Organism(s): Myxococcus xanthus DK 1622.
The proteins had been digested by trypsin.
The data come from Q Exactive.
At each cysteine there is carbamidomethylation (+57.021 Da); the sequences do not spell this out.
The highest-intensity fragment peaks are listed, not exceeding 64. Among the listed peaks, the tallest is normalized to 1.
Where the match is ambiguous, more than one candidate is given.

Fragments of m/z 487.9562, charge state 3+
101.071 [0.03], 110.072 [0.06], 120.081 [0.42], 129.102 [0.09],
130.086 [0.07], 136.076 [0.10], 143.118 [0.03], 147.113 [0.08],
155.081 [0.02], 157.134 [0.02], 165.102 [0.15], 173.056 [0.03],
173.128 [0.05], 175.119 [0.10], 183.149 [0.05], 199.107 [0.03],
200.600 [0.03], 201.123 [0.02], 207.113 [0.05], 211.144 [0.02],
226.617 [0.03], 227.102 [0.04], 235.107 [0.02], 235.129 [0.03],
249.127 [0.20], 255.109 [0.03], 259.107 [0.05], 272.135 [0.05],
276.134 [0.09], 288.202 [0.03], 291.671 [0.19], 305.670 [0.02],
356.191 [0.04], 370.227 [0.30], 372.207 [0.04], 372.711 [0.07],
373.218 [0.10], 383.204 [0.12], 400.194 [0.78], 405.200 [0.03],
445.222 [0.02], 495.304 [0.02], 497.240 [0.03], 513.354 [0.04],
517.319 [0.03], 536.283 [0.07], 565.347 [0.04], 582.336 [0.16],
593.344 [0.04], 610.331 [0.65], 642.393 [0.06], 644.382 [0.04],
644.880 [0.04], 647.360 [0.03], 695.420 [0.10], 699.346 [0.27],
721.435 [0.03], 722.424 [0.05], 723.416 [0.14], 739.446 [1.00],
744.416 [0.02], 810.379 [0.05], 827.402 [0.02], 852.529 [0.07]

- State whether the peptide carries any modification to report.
  None.

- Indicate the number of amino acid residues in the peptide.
  It has 12 residues.

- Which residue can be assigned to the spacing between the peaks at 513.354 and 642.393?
  The step is 129.039; glutamate (E) has residue mass 129.043 and matches it.

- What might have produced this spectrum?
  DRQPLIPERPIK (prob. 99%)

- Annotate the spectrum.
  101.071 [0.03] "imm. Q", 110.072 [0.06] "unknown", 120.081 [0.42] "unknown", 129.102 [0.09] "y1-18",
130.086 [0.07] "y1-17", 136.076 [0.10] "unknown", 143.118 [0.03] "unknown", 147.113 [0.08] "y1",
155.081 [0.02] "unknown", 157.134 [0.02] "unknown", 165.102 [0.15] "unknown", 173.056 [0.03] "unknown",
173.128 [0.05] "unknown", 175.119 [0.10] "unknown", 183.149 [0.05] "internal PL-28", 199.107 [0.03] "internal PE-28",
200.600 [0.03] "b3^2", 201.123 [0.02] "unknown", 207.113 [0.05] "unknown", 211.144 [0.02] "internal PL",
226.617 [0.03] "unknown", 227.102 [0.04] "internal PE", 235.107 [0.02] "unknown", 235.129 [0.03] "unknown",
249.127 [0.20] "b4^2", 255.109 [0.03] "b2-17", 259.107 [0.05] "unknown", 272.135 [0.05] "b2",
276.134 [0.09] "unknown", 288.202 [0.03] "unknown", 291.671 [0.19] "unknown", 305.670 [0.02] "b5^2",
356.191 [0.04] "unknown", 370.227 [0.30] "y6^2", 372.207 [0.04] "unknown", 372.711 [0.07] "unknown",
373.218 [0.10] "unknown", 383.204 [0.12] "internal PER", 400.194 [0.78] "b3", 405.200 [0.03] "unknown",
445.222 [0.02] "unknown", 495.304 [0.02] "internal RQPL", 497.240 [0.03] "unknown", 513.354 [0.04] "y4",
517.319 [0.03] "unknown", 536.283 [0.07] "unknown", 565.347 [0.04] "unknown", 582.336 [0.16] "a5",
593.344 [0.04] "internal PERPI", 610.331 [0.65] "b5", 642.393 [0.06] "y5", 644.382 [0.04] "unknown",
644.880 [0.04] "unknown", 647.360 [0.03] "unknown", 695.420 [0.10] "a6", 699.346 [0.27] "unknown",
721.435 [0.03] "y6-18", 722.424 [0.05] "y6-17", 723.416 [0.14] "b6", 739.446 [1.00] "y6",
744.416 [0.02] "unknown", 810.379 [0.05] "unknown", 827.402 [0.02] "unknown", 852.529 [0.07] "y7"
Apparently also in the isolation window: FQYYPTR [z=2] - 175.12 = y1, 276.13 = b2, 373.22 = y3, 536.28 = y4, 699.35 = y5, 827.40 = y6